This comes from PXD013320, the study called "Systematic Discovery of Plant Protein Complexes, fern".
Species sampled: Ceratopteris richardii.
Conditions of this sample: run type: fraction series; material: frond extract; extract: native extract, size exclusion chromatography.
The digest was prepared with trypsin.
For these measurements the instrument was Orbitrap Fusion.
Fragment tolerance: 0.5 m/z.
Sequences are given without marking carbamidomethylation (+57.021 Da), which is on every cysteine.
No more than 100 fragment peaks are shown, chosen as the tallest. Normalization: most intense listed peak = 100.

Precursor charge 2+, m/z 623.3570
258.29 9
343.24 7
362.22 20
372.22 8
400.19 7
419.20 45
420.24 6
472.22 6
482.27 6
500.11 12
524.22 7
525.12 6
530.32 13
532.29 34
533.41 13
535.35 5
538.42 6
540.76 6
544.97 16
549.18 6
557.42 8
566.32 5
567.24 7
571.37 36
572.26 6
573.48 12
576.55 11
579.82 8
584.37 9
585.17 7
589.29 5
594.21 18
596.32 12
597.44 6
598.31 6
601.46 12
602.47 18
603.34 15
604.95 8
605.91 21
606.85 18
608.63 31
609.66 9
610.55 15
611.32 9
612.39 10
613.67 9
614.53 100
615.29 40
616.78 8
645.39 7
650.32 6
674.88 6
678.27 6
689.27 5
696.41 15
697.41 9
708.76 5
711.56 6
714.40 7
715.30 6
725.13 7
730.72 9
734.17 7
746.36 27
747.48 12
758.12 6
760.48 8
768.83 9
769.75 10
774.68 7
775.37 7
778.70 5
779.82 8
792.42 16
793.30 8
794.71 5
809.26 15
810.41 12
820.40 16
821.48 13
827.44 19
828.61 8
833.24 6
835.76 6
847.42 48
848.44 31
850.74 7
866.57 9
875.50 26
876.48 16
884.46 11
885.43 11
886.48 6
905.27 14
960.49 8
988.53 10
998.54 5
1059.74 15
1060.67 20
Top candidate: SVALETIIGNTK
Reliability: confident
Theoretical neutral mass: 1244.6976 Da | From protein: Arginine biosynthesis bifunctional protein ArgJ, chloroplastic (KP509_10G004600, A0A8T2TSF4) | Taxon: Ceratopteris richardii | Measured neutral mass: 1244.699 Da | Order not fixed by the main ion series: T11-K12
Annotation: {"343.24": "a4", "362.22": "y3", "419.20": "y4", "420.24": "y4 M+1", "472.22": "a5", "482.27": "b5-H2O", "500.11": "b5", "530.32": "y10++", "532.29": "y5", "533.41": "y5 M+1", "579.82": "y11++", "614.53": "precursor-H2O++", "645.39": "y6", "696.41": "b7-H2O", "697.41": "b7-H2O M+1", "714.40": "b7", "746.36": "y7", "747.48": "y7 M+1", "827.44": "b8", "828.61": "b8 M+1", "866.57": "b9-H2O", "875.50": "y8", "876.48": "y8 M+1", "884.46": "b9", "988.53": "y9", "998.54": "b10", "1059.74": "y10"}